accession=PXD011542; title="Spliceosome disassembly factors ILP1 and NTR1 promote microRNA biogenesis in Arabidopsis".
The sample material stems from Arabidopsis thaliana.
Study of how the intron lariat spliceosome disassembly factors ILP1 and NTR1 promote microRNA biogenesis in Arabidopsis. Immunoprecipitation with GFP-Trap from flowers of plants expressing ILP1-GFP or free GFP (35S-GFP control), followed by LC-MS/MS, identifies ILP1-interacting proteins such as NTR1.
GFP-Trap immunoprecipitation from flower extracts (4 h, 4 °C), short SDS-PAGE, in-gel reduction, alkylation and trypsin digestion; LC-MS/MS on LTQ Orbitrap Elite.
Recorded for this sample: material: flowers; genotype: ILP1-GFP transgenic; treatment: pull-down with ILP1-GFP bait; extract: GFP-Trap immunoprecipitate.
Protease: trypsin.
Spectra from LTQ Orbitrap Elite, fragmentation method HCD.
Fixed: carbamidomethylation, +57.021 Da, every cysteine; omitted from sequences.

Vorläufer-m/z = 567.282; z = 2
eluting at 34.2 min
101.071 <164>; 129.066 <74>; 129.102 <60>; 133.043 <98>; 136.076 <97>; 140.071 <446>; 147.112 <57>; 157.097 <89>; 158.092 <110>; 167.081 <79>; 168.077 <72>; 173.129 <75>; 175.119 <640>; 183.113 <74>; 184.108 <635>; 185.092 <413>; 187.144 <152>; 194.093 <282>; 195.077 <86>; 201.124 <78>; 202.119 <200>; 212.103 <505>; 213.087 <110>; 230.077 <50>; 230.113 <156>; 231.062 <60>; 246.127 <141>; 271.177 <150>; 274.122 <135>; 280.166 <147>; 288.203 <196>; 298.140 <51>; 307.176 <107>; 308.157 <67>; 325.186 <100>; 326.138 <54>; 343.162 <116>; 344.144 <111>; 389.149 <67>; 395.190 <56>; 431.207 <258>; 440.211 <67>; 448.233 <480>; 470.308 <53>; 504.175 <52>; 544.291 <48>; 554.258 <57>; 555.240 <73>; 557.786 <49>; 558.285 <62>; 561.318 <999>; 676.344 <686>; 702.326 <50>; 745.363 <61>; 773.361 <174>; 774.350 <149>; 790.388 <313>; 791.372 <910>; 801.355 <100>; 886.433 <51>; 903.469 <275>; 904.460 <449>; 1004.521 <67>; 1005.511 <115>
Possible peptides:
#1 QTLN(+0.98)DICLR, very likely
#2 QTLNDICLR as its M+1 isotope, long shot
Formula: C46H80N14O17S; Theoretical neutral mass: 1132.5547 Da; Share of listed intensity explained: 62%; Backbone bonds with an ion: 8 of 8; Precursor neutral mass: 1132.549 Da; Stretches of unproven order: none
Fragment matches (best match):
- 101.071: a1
- 133.043: immonium C(cam)
- 158.092: y1-NH3
- 175.119: y1
- 202.119: a2
- 212.103: b2-H2O
- 213.087: b2-NH3
- 230.113: b2
- 231.062: int(N(+0.98)D)
- 246.127: int(IC-CO)
- 271.177: y2-NH3
- 274.122: int(IC)
- 288.203: y2
- 325.186: b3-H2O
- 344.144: int(LN(+0.98)D)
- 389.149: int(DIC)
- 431.207: y3-NH3
- 440.211: b4-H2O
- 448.233: y3
- 504.175: int(N(+0.98)DIC)
- 544.291: y4-NH3
- 555.240: b5-H2O
- 558.285: parent-H2O 2+
- 561.318: y4
- 676.344: y5
- 773.361: y6-H2O
- 774.350: y6-NH3
- 791.372: y6
- 904.460: y7
- 1005.511: y8